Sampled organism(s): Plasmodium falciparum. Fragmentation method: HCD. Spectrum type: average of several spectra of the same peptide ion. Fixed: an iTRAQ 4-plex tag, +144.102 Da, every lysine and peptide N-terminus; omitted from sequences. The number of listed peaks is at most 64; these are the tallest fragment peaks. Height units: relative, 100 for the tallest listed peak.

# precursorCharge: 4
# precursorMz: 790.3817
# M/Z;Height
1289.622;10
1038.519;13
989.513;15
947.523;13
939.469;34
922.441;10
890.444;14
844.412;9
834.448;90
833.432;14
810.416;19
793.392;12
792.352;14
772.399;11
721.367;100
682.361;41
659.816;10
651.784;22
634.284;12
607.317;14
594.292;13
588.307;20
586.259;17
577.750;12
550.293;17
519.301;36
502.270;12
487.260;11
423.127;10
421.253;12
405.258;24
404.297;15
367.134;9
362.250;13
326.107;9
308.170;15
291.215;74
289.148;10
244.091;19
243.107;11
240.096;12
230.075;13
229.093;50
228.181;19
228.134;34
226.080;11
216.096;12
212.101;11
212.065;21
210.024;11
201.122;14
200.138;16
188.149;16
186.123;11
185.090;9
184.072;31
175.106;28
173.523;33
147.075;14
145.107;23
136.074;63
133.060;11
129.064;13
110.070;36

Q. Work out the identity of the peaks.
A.
m/z 721.367: b_5
m/z 834.448: b_6
m/z 291.215: y_1
m/z 136.074: Y immonium
m/z 229.093: NN internal
m/z 682.361: y_4
m/z 519.301: y_3
m/z 228.134: NI internal
m/z 939.469: y_6
m/z 405.258: y_2
m/z 145.107: intact tag
m/z 810.416: y_5
m/z 244.091: EN internal
m/z 550.293: b_3
m/z 200.138: NI-CO internal
m/z 308.170: b_1
m/z 607.317: b_4
m/z 947.523: b_7
m/z 1038.519: y_7
m/z 502.270: y_3-NH3
m/z 216.096: SQ internal
m/z 793.392: y_5-NH3
m/z 421.253: b_2
m/z 226.080: EN-H2O internal
m/z 243.107: QN internal
m/z 922.441: y_6-NH3
m/z 1289.622: b_10-NH3

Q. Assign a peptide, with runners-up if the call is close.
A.
  YIEGNIINNMENNSQQNVEQYNNK [99%]

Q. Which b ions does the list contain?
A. b1, b2, b3, b4, b5, b6 and b7.

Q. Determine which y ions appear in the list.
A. y1, y2, y3, y4, y5, y6 and y7.

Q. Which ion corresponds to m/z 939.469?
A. The peak at m/z 939.469 belongs to y_6, i.e. the last 6 residues (EQYNNK), charge 1+.